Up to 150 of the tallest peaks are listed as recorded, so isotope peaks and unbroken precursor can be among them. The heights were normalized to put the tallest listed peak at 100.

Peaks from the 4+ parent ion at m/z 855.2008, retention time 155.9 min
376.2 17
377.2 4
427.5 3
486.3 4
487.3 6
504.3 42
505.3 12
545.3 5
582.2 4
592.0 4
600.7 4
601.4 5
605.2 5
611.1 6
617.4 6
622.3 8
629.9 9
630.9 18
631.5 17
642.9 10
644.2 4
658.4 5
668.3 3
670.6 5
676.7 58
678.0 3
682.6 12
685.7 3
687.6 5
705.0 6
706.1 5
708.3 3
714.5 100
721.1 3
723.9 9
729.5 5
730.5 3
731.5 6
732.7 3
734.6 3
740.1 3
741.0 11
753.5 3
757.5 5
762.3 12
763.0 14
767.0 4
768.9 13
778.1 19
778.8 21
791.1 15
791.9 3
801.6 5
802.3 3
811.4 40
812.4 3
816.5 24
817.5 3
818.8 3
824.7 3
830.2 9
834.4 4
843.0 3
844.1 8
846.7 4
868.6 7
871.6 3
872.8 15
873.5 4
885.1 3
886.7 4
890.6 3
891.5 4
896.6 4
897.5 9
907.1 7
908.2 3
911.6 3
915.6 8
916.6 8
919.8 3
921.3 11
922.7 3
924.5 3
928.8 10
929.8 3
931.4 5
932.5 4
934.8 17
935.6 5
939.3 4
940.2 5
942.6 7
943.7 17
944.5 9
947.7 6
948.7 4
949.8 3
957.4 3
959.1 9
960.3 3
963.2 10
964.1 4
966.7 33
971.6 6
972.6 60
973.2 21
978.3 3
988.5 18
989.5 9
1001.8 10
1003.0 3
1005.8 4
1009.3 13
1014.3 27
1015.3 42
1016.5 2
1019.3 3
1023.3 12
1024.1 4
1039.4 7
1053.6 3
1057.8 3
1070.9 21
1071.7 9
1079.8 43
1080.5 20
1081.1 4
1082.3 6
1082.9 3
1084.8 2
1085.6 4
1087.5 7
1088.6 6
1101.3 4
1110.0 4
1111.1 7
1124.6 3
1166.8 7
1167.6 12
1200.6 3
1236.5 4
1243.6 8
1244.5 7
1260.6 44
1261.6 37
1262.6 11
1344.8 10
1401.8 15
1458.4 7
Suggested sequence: SHQDNHPLASLPLLGYSLTIPSESENIQK(tmt) (99%)
Modifications: a TMT 6/10/11-plex tag on K29 | Molecular formula: C148[13C]4H242N39[15N]O49 | Monoisotopic mass: 3416.7779 Da | Precursor mass error: -1.1 ppm | Backbone bonds with an ion: 13 of 28 | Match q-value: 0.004 | Protein match: FERM, ARHGEF and pleckstrin domain-containing protein 1 (FARP1, Q9Y4F1) | Organism: Homo sapiens | Neutral mass: 3416.774 Da | Residues the ladder does not order: S1-P7, L8-S10, P12-L14, S17-L18, P21-E25
Fragment matches: b18++ (972.6); y9+ (1260.6); b20++ (1079.8); b28+++ (1015.3); y2+ (504.3); y9+ isotope (1261.6); b7+ (816.5); y9++ (630.9); y1+ (376.2); b16++ (872.8); b15++ (791.1); b19++ (1023.3); b19+++ (682.6); b14++ (762.3); y2+ isotope (505.3); y9-NH3+ (1243.6); b10+ (1087.5); y9-NH3+ isotope (1244.5); b10+ isotope (1088.6); y3+ (617.4); y4+ (731.5); y1+ isotope (377.2); b11+ (1200.6); y4+ isotope (732.7); b7+ isotope (817.5)

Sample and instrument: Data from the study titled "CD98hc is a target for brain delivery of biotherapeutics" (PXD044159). Sample species: Homo sapiens. The study engineers an Fc-based transport vehicle binding CD98hc (SLC3A2) to carry antibodies across the blood-brain barrier, and characterises its kinetics and biodistribution in knock-in mice and cynomolgus monkeys. These runs are TMT-multiplexed proteomics of isolated brain vessels (capillaries), likely used to profile membrane transporter targets such as CD98hc at the blood-brain barrier. The runs are two TMT sets, each split into 8 high-pH fractions. Proteins were subjected to digestion with trypsin. Spectra from Orbitrap Fusion, fragmentation method CID. MS2 resolution: low (0.5 m/z tolerance).